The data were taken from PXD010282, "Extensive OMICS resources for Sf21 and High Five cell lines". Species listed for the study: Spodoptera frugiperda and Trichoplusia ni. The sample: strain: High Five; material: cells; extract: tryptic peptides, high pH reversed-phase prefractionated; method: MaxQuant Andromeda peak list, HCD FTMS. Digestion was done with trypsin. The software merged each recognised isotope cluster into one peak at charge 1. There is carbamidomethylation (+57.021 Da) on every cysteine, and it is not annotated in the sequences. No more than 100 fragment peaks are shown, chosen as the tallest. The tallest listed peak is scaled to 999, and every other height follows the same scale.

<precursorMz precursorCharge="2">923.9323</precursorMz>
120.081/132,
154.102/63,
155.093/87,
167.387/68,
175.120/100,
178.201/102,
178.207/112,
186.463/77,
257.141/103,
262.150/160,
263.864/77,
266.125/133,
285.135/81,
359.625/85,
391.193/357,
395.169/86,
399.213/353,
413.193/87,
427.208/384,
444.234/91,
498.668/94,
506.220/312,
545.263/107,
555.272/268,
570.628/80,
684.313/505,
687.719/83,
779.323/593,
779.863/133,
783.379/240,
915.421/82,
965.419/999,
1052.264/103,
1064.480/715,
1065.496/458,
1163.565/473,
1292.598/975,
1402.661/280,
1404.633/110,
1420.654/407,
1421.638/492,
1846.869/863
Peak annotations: [(120.08, "imm F"), (175.12, "y1"), (257.14, "internal FH-CO"), (262.15, "y2"), (266.13, "internal HQ"), (285.14, "internal FH"), (391.19, "y3"), (395.17, "internal HQE"), (399.21, "a4"), (413.19, "internal FHQ"), (427.21, "b4"), (506.22, "y4"), (555.27, "b5"), (684.31, "b6"), (779.32, "y7"), (783.38, "b7"), (915.42, "p-NH3++"), (965.42, "y9"), (1064.48, "y10"), (1163.57, "y11"), (1292.60, "y12"), (1402.66, "y13-H2O"), (1420.65, "y13"), (1846.87, "p")]
ID: AAFHQEVVSVGTDDESR - 99%
Mods: none; Theoretical neutral mass: 1845.8493 Da; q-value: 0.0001; Taxon: Trichoplusia ni; Observed mass: 1845.850 Da